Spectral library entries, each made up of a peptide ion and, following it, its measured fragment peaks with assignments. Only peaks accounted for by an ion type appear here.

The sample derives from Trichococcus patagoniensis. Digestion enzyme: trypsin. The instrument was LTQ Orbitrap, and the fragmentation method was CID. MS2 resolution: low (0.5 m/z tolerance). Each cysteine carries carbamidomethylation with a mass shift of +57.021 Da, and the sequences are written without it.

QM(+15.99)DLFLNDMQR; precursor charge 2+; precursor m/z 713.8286
1252.3|2 (b10+)
975.3|2 (b8-H2O+)
923.3|16 (y7+)
906.5|2 (y7-NH3+)
776.4|23 (y6+)
704.7|100 (precursor-H2O++)
663.2|13 (y5+)
651.2|3 (b5+)
634.0|16 (b5-NH3+)
633.3|8 (b5-H2O+)
549.3|6 (y4+)
486.9|16 (b4-NH3+)
434.3|5 (y3+)
374.1|9 (b3-NH3+)
ID confidence: very high